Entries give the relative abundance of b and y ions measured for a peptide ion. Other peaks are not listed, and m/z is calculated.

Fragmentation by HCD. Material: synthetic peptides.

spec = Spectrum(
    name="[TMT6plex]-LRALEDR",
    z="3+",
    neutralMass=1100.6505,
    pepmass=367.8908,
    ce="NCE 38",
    peak_list={175.119: (100, "y1+"), 250.181: (31, "b2++"), 285.700: (9, "b3++"), 290.146: (50, "y2+"), 342.242: (9, "b4++"), 343.254: (26, "b1+"), 380.209: (7, "y6++"), 406.763: (15, "b5++"), 419.188: (41, "y3+"), 464.277: (21, "b6++"), 532.273: (22, "y4+"), 603.310: (24, "y5+")}
)

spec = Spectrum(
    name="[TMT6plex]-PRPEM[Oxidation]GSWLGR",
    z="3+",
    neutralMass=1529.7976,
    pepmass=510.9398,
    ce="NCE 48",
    peak_list={175.119: (100, "y1+"), 232.140: (35, "y2+"), 242.166: (28, "b2++"), 290.692: (7, "b3++"), 345.224: (42, "y3+"), 355.213: (23, "b4++"), 457.242: (1, "b6++"), 483.324: (6, "b2+"), 500.758: (2, "b7++"), 531.304: (30, "y4+"), 580.377: (2, "b3+"), 618.336: (16, "y5+"), 675.357: (39, "y6+"), 709.419: (2, "b4+")}
)

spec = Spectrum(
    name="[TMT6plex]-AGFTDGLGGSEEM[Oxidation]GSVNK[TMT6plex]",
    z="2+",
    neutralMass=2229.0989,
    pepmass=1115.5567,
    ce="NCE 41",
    peak_list={301.207: (43, "b1+"), 358.229: (45, "b2+"), 376.276: (46, "y1+"), 490.319: (52, "y2+"), 505.297: (36, "b3+"), 589.387: (24, "y3+"), 606.345: (17, "b4+"), 676.419: (13, "y4+"), 721.372: (100, "b5+"), 733.441: (26, "y5+"), 778.393: (41, "b6+"), 891.477: (20, "b7+"), 948.499: (11, "b8+"), 1005.520: (10, "b9+"), 1092.552: (6, "b10+"), 1221.595: (9, "b11+"), 1350.637: (3, "b12+")}
)

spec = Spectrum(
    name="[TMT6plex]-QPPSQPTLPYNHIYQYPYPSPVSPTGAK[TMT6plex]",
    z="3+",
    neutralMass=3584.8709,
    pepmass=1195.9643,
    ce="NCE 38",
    peak_list={351.721: (2, "y5++"), 358.229: (100, "b1+"), 376.276: (29, "y1+"), 395.237: (2, "y6++"), 447.313: (7, "y2+"), 455.282: (7, "b2+"), 493.298: (6, "y8++"), 504.334: (21, "y3+"), 585.340: (4, "y10++"), 605.382: (7, "y4+"), 639.366: (8, "b4+"), 666.872: (2, "y11++"), 702.435: (80, "y5+"), 715.398: (1, "y12++"), 767.425: (43, "b5+"), 789.467: (58, "y6+"), 795.417: (50, "b12++"), 851.959: (20, "b13++"), 888.535: (2, "y7+"), 933.491: (14, "b14++"), 965.525: (17, "b7+"), 985.588: (51, "y8+"), 997.520: (11, "b15++"), 1072.620: (7, "y9+"), 1078.609: (51, "b8+"), 1079.052: (2, "b16++"), 1169.673: (48, "y10+"), 1332.736: (6, "y11+"), 1338.725: (3, "b10+"), 1429.789: (21, "y12+"), 1452.768: (11, "b11+"), 1592.852: (5, "y13+")}
)

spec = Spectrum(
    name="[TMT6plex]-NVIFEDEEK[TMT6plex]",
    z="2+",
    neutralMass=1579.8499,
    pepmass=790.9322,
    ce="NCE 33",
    peak_list={344.213: (80, "b1+"), 376.276: (55, "y1+"), 443.282: (100, "b2+"), 505.318: (32, "y2+"), 556.366: (80, "b3+"), 634.361: (65, "y3+"), 703.434: (28, "b4+"), 749.388: (35, "y4+"), 832.477: (25, "b5+"), 878.430: (32, "y5+"), 947.504: (63, "b6+"), 1025.499: (77, "y6+"), 1076.546: (18, "b7+"), 1138.583: (65, "y7+"), 1205.589: (23, "b8+"), 1237.651: (27, "y8+")}
)

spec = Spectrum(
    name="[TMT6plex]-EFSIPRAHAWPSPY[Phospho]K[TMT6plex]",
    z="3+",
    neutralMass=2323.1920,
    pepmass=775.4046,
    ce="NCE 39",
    peak_list={358.683: (32, "y3++"), 359.213: (50, "b1+"), 376.276: (94, "y1+"), 402.199: (11, "y4++"), 450.725: (13, "y5++"), 480.279: (21, "b6++"), 506.281: (25, "b2+"), 584.327: (47, "b8++"), 593.313: (50, "b3+"), 619.305: (7, "y2+"), 619.846: (76, "b9++"), 706.397: (72, "b4+"), 712.885: (67, "b10++"), 716.358: (100, "y3+"), 761.412: (16, "b11++"), 803.390: (42, "y4+"), 804.928: (25, "b12++"), 809.908: (15, "y11++"), 900.443: (84, "y5+"), 983.501: (9, "y14++"), 1086.522: (13, "y6+"), 1238.684: (10, "b9+")}
)

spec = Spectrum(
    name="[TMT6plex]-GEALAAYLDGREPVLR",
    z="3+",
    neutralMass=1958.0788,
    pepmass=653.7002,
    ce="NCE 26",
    peak_list={175.119: (20, "y1+"), 413.748: (100, "y7++"), 484.324: (15, "y4+"), 600.355: (2, "b4+"), 613.367: (2, "y5+"), 671.393: (5, "b5+"), 673.867: (5, "b11++"), 738.388: (25, "b12++"), 742.430: (12, "b6+"), 772.433: (5, "y14++"), 836.449: (10, "b14++"), 836.954: (8, "y15++"), 892.991: (22, "b15++"), 905.493: (5, "b7+"), 1133.604: (20, "b9+")}
)

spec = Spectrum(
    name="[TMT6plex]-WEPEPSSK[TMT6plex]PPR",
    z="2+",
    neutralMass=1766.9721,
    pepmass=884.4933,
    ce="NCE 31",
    peak_list={175.119: (3, "y1+"), 369.224: (16, "y3+"), 416.250: (27, "b1+"), 499.303: (6, "y7++"), 545.292: (84, "b2+"), 612.351: (19, "y9++"), 676.872: (7, "y10++"), 700.385: (5, "b8++"), 726.482: (4, "y4+"), 771.387: (26, "b4+"), 797.438: (3, "b10++"), 813.514: (3, "y5+"), 955.472: (2, "b6+"), 997.599: (40, "y7+"), 1042.504: (2, "b7+"), 1126.642: (3, "y8+"), 1223.695: (100, "y9+"), 1352.737: (24, "y10+"), 1399.762: (8, "b8+"), 1593.868: (3, "b10+")}
)

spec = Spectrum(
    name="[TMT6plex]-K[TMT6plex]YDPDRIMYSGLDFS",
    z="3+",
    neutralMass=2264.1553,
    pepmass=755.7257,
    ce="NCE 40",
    peak_list={106.050: (4, "y1+"), 253.118: (12, "y2+"), 294.218: (5, "b1++"), 375.749: (3, "b2++"), 433.263: (100, "b3++"), 539.303: (10, "b5++"), 587.428: (9, "b1+"), 617.353: (5, "b6++"), 739.416: (5, "b8++"), 750.491: (2, "b2+"), 820.947: (2, "b9++"), 864.463: (8, "b10++"), 865.518: (42, "b3+"), 892.974: (11, "b11++"), 949.516: (3, "b12++"), 1007.029: (13, "b13++"), 1077.598: (7, "b5+"), 1188.572: (2, "y10+"), 1400.651: (4, "y12+")}
)

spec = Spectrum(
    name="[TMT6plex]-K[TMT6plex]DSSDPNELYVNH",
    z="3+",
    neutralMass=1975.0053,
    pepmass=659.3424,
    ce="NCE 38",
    peak_list={156.077: (59, "y1+"), 270.120: (24, "y2+"), 294.218: (2, "b1++"), 351.731: (23, "b2++"), 369.188: (5, "y3+"), 395.247: (3, "b3++"), 438.763: (3, "b4++"), 496.277: (100, "b5++"), 532.251: (2, "y4+"), 544.803: (6, "b6++"), 587.428: (1, "b1+"), 601.825: (22, "b7++"), 666.346: (62, "b8++"), 702.455: (2, "b2+"), 722.888: (21, "b9++"), 804.419: (3, "b10++"), 991.546: (9, "b5+")}
)